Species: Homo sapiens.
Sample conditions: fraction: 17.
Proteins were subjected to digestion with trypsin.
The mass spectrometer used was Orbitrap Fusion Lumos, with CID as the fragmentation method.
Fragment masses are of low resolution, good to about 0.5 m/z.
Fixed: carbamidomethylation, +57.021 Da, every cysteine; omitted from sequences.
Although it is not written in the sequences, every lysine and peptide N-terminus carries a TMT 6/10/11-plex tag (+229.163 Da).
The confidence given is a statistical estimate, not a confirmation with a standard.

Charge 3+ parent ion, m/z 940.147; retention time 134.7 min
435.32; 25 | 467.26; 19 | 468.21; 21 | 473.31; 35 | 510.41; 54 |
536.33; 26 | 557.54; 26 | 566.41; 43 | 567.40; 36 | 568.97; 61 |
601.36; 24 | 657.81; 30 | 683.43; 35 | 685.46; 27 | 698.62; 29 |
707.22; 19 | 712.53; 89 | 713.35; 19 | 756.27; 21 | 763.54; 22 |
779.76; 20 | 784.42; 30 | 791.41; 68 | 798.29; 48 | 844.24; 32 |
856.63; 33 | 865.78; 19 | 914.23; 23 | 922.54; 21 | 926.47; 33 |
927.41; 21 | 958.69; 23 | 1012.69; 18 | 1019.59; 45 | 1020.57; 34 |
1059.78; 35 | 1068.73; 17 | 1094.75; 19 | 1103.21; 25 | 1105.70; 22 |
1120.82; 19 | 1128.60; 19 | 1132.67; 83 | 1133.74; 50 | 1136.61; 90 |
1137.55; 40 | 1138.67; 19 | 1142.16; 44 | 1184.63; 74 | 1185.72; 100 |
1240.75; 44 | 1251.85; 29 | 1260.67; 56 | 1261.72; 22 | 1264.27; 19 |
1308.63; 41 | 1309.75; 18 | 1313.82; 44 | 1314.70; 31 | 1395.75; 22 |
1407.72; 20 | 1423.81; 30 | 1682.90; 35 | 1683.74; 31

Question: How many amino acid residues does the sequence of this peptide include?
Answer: Residues: 22.

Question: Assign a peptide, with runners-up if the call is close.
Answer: {"TILQGNYIQYSGDPLQDFTLM(+15.99)R": "99%"}

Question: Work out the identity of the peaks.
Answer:
- 435.32: y3+ +LM(+15.99)R
- 536.33: y4+ +T
- 683.43: y5+ +F
- 798.29: y6+ +D
- 926.47: y7+ +Q
- 1136.61: y9+ +PL
- 568.97: y9++
- 1308.63: y11+ +GD
- 1395.75: y12+ +S
- 698.62: y12++
- 779.76: y13++ +Y
- 844.24: y14++ +Q
- 557.54: b3+ +TIL
- 685.46: b4+ +Q
- 856.63: b6+ +GN
- 1019.59: b7+ +Y
- 1132.67: b8+ +I
- 1260.67: b9+ +Q
- 1423.81: b10+ +Y
- 756.27: b11++ +S
- 784.42: b12++ +G
- 1682.90: b13+ +D
- 1068.73: b17++
- 1142.16: b18++ +F
- 1059.78: b17-H2O++
- 1313.82: b21-H2O++
- 927.41: y7+ isotope
- 1020.57: b7+ isotope
- 1133.74: b8+ isotope
- 1137.55: y9+ isotope
- 1261.72: b9+ isotope
- 1309.75: y11+ isotope
- 1683.74: b13+ isotope